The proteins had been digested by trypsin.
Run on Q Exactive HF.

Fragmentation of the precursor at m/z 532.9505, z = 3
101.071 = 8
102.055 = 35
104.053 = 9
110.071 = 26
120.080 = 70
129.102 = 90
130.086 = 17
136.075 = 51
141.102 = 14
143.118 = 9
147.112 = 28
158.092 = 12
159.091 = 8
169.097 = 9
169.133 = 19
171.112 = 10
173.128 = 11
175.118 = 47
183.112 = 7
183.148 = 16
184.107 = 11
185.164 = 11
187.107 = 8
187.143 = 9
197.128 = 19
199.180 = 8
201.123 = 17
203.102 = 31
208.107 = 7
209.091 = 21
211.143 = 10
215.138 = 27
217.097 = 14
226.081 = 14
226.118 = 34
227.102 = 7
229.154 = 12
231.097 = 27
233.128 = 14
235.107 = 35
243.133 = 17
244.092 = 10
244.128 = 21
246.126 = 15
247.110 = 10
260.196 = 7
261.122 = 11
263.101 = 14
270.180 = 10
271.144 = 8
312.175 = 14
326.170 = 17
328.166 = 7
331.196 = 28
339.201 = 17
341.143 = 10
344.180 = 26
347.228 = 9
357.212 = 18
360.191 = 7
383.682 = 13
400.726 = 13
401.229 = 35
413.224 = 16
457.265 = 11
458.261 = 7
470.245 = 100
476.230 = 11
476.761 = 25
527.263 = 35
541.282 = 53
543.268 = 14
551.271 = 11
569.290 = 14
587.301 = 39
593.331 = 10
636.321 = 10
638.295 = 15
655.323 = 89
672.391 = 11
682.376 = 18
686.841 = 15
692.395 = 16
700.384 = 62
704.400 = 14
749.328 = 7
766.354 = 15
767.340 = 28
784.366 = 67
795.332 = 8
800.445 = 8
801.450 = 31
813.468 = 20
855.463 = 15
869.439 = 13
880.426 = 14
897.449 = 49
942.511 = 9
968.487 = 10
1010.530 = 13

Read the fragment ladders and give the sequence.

Taking the precursor at m/z 532.9505 with its charge of 3+, we get a neutral mass of 1595.830 Da.

Starting from water plus a proton (19.018), the y series reads from the C-terminus:
y1 175.118: +156.100 = R
y2 312.175: +137.057 = H
y3 413.224: +101.049 = T
y4 470.245: +57.021 = G
y5 541.282: +71.037 = A
y6 655.323: +114.041 = N
y7 784.366: +129.043 = E
y8 897.449: +113.083 = L/I
y9 1010.530: +113.081 = L/I
Taking the last y ion from MH+ leaves 586.31 = a gap (residues unknown)

b ions read from the N-terminal end; the starting point is a proton (1.007):
b2 244.128: +243.121 = a gap (could be D + K, or G + W, or R + S, in either order)
b3 357.212: +113.084 = L/I
b4 458.261: +101.049 = T
b5 587.301: +129.040 = E
b6 700.384: +113.083 = L/I
b7 813.468: +113.084 = L/I
b8 942.511: +129.043 = E

These steps get as far as (243.121 Da)LTELLENAGTHR, leaving the gaps open. L = Leu or Ile.

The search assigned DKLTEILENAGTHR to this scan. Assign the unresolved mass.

243.121 Da is DK, whose residues add up to 243.122.
Calculated mass 1595.827 Da; observed 1595.830 Da.

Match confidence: 0.99
Fragment ions: 102.055 (imm E) | 110.071 (imm H) | 158.092 (y1-NH3) | 175.118 (y1) | 187.143 (internal-LT-CO) | 197.128 (internal-LT-H2O) | 203.102 (internal-TE-CO) | 215.138 (internal-LT) | 226.081 (internal-EN-H2O) | 226.118 (b2-H2O) | 227.102 (b2-NH3) | 231.097 (internal-TE) | 243.133 (internal-EI) | 244.092 (internal-EN) | 244.128 (b2) | 271.144 (y5^2+) | 312.175 (y2) | 326.170 (internal-LTE-H2O) | 328.166 (y6^2+) | 339.201 (b3-H2O) | 344.180 (internal-LTE) | 357.212 (b3) | 383.682 (y7-H2O^2+) | 413.224 (y3) | 457.265 (internal-LTEI) | 458.261 (b4) | 470.245 (y4) | 541.282 (y5) | 569.290 (b5-H2O) | 587.301 (b5) | 638.295 (y6-NH3) | 655.323 (y6) | 672.391 (a6) | 682.376 (b6-H2O) | 700.384 (b6) | 766.354 (y7-H2O) | 767.340 (y7-NH3) | 784.366 (y7) | 813.468 (b7) | 880.426 (y8-NH3) | 897.449 (y8) | 942.511 (b8) | 1010.530 (y9)